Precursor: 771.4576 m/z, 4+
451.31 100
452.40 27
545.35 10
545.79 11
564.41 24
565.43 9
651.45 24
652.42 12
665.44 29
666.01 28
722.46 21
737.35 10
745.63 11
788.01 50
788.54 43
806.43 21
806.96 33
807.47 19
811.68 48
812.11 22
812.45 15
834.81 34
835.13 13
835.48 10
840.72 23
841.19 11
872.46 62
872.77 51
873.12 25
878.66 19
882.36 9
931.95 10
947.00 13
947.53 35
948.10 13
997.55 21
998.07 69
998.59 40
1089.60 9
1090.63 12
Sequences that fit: {"[TMTpro]-K[TMTpro]GEVSFVAGQPALTPAQAASLK[TMTpro]": "fairly confident"}
Modified residues: a TMTpro tag on the N-terminus, a TMTpro tag on K1 and a TMTpro tag on K22
Precursor mass error: +0.2 ppm
Cleavages seen: 8 of 21
Source protein: Oligopeptide ABC transporter, periplasmic oligopeptide-binding protein OppA (KY5_5861c, A0A291QGP2)
Residues: 271-292
Species: Streptomyces formicae
Precursor neutral mass: 3081.801 Da
Fragment annotation:
451.31  y1
452.40  y1 isotope
545.35  y8^2+
564.41  y2
565.43  y2 isotope
651.45  y3
652.42  y3 isotope
722.46  y4
737.35  b1
806.96  b10^2+
947.53  b13^2+
998.07  b14^2+
1089.60  y8

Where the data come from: The analysed material came from Streptomyces formicae. The sample: material: whole-cell biomass; medium: SFM agar; time: 5 days growth. Digestion was done with trypsin. Mass spectrometer Orbitrap Eclipse, fragmentation CID. MS2 resolution: low (0.5 m/z tolerance).